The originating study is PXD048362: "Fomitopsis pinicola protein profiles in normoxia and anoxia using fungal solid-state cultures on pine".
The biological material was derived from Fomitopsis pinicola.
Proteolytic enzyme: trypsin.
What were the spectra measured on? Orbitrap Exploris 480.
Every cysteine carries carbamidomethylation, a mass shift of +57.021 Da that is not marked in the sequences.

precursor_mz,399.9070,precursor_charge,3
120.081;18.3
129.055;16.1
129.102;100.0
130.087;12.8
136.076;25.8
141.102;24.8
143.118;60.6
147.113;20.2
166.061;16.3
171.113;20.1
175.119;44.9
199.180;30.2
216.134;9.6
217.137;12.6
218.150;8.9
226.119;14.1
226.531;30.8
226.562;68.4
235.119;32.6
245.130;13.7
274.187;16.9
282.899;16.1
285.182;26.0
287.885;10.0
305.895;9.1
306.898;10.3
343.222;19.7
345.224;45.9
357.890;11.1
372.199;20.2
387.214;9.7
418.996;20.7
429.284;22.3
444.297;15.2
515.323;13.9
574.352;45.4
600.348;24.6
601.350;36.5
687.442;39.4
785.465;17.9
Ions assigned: 143.12 = a2 | 171.11 = b2 | 175.12 = y1 | 274.19 = y2 | 345.22 = y3 | 444.30 = y4 | 515.32 = y5 | 785.47 = y8
Ranked matches: {"GINKGVNAVAVR": "very strong, 99%"}
Chemical formula: C51H92N18O15
Theoretical neutral mass: 1196.6990 Da
Explained intensity: 23%
Cleavages seen: 7 of 11
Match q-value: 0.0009
Order taken from the database: G1-I2, N3-K4, G5-N7